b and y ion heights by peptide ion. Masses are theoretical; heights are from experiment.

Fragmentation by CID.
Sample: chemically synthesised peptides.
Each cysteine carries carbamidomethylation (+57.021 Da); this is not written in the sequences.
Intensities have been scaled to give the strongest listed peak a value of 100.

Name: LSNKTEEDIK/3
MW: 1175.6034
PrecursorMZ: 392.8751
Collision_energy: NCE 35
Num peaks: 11
147.113 6 y1
201.123 14 b2
260.197 80 y2
337.179 6 b6^2+
367.682 3 y6^2+
459.214 77 b8^2+
488.751 51 y8^2+
504.266 6 y4
532.267 100 y9^2+
673.352 6 b6
734.357 3 y6

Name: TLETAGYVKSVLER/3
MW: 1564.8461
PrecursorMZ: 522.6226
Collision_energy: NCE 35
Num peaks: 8
215.139 7 b2
344.182 1 b3
417.246 1 y3
561.319 2 y10^2+
603.346 1 y5
611.843 7 y11^2+
676.364 100 y12^2+
732.906 3 y13^2+

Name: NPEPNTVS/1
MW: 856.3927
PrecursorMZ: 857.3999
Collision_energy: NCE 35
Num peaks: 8
341.146 6 b3
438.198 3 b4
517.262 92 y5
552.241 5 b5
646.304 9 y6
653.289 13 b6
743.357 27 y7
752.357 100 b7

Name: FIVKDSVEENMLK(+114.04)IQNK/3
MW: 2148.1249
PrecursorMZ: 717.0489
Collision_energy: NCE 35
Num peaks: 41
244.665 2 b4^2+
261.156 31 y2
345.695 3 b6^2+
360.228 8 b3
372.722 25 y5^2+
389.214 20 y3
395.229 1 b7^2+
429.264 17 y6^2+
459.750 4 b8^2+
488.323 7 b4
494.784 13 y7^2+
502.298 77 y4
524.271 8 b9^2+
551.805 15 y8^2+
581.293 31 b10^2+
603.350 11 b5
616.327 13 y9^2+
646.813 43 b11^2+
680.848 20 y10^2+
690.382 13 b6
703.355 13 b12^2+
730.382 4 y11^2+
744.436 86 y5
773.898 6 y12^2+
789.451 22 b7
824.424 37 b13^2+
831.412 13 y13^2+
857.520 71 y6
880.966 24 b14^2+
895.459 16 y14^2+
918.493 26 b8
944.993 100 y15^2+
988.561 22 y7
1001.536 2 y16^2+
1002.017 24 b16^2+
1047.536 22 b9
1102.604 7 y8
1161.579 23 b10
1231.646 2 y9
1292.619 14 b11
1405.703 11 b12

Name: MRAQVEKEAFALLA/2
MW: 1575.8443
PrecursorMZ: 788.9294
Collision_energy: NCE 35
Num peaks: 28
288.149 4 b2
359.186 2 b3
422.229 2 b7^2+
486.750 3 b8^2+
487.245 14 b4
496.277 2 y9^2+
522.269 6 b9^2+
534.329 1 y5
586.313 29 b5
595.803 6 b10^2+
605.366 3 y6
609.840 2 y11^2+
631.322 13 b11^2+
645.359 4 y12^2+
687.864 88 b12^2+
715.356 40 b6
723.409 5 y13^2+
734.408 2 y7
744.406 100 b13^2+
843.451 20 b7
862.503 3 y8
972.493 20 b8
991.546 2 y9
1043.530 16 b9
1190.599 7 b10
1261.636 6 b11
1289.710 1 y12
1374.720 2 b12

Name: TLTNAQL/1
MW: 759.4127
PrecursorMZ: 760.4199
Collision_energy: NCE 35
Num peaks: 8
260.160 6 y2
316.187 1 b3
331.198 4 y3
430.230 9 b4
445.241 10 y4
501.267 81 b5
546.288 51 y5
629.325 100 b6

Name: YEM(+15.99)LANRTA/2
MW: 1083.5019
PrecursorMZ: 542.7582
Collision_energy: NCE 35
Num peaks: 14
191.103 5 y2
293.113 15 b2
347.204 11 y3
396.705 11 y7^2+
440.149 29 b3
447.711 6 b7^2+
461.247 29 y4
498.234 100 b8^2+
532.284 32 y5
553.233 6 b4
624.270 6 b5
645.368 27 y6
792.403 21 y7
894.414 8 b7

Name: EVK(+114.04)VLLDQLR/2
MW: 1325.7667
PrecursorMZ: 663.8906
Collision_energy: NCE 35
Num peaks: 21
229.118 1 b2
288.203 8 y2
342.208 17 b5^2+
416.262 23 y3
456.263 4 b7^2+
471.256 21 b3
520.293 1 b8^2+
531.289 56 y4
549.835 75 y8^2+
570.325 6 b4
576.835 2 b9^2+
599.369 7 y9^2+
644.373 53 y5
683.409 6 b5
757.457 100 y6
796.493 8 b6
856.525 63 y7
911.520 6 b7
1039.578 2 b8
1098.663 3 y8
1152.662 4 b9

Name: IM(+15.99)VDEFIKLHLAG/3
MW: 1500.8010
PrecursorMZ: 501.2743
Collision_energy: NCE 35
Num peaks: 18
260.160 2 y3
261.127 10 b2
360.195 2 b3
376.245 2 y7^2+
397.219 2 y4
449.779 6 y8^2+
475.222 4 b4
510.303 2 y5
514.300 4 y9^2+
571.814 6 y10^2+
604.265 6 b5
621.348 42 y11^2+
621.831 100 b10^2+
638.398 7 y6
678.373 15 b11^2+
694.866 39 y12^2+
751.482 11 y7
864.417 2 b7

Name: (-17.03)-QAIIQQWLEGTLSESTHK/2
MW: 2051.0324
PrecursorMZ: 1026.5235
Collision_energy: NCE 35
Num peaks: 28
296.160 1 b3
385.219 2 y3
409.245 16 b4
472.251 12 y4
537.303 12 b5
601.294 8 y5
665.362 37 b6
688.326 31 y6
694.346 2 y12^2+
758.376 5 y13^2+
801.410 23 y7
822.405 13 y14^2+
851.441 98 b7
878.947 27 y15^2+
902.458 16 y8
935.489 5 y16^2+
953.471 1 b17^2+
959.479 100 y9
964.525 24 b8
1088.522 76 y10
1093.568 11 b9
1150.589 2 b10
1201.606 73 y11
1251.637 4 b11
1387.685 67 y12
1515.744 23 y13
1643.802 9 y14
1905.934 4 b17

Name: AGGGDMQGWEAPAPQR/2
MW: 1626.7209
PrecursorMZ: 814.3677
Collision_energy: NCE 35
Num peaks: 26
358.136 3 b5
400.230 31 y3
471.267 7 y4
489.176 5 b6
506.254 1 y9^2+
568.320 100 y5
570.283 2 y10^2+
617.235 11 b7
635.803 2 y11^2+
639.357 62 y6
674.256 4 b8
693.317 1 y12^2+
721.828 1 y13^2+
750.338 8 y14^2+
768.400 40 y7
778.849 2 y15^2+
860.336 12 b9
954.479 14 y8
989.378 28 b10
1011.501 44 y9
1060.415 46 b11
1139.559 16 y10
1157.468 3 b12
1228.505 31 b13
1270.600 7 y11
1453.616 5 b15

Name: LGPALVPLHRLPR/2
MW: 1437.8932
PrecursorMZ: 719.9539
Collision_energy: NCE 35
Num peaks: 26
268.166 4 b3
272.172 12 y2
339.203 25 b4
385.256 14 y3
444.780 29 y7^2+
452.287 29 b5
494.314 12 y8^2+
527.830 8 b10^2+
541.357 6 y4
551.355 37 b6
584.372 6 b11^2+
586.375 4 y10^2+
632.898 4 b12^2+
634.901 51 y11^2+
648.408 4 b7
663.412 37 y12^2+
678.416 12 y5
761.492 2 b8
791.500 6 y6
888.553 100 y7
898.551 10 b9
987.621 24 y8
1054.652 18 b10
1100.705 6 y9
1167.736 18 b11
1264.789 10 b12

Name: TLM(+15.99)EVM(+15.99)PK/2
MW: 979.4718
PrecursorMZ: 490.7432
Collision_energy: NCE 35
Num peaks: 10
215.139 23 b2
244.166 13 y2
362.174 4 b3
383.677 80 y6^2+
391.201 17 y3
440.219 12 y7^2+
590.285 6 b5
619.312 28 y5
737.321 9 b6
766.347 100 y6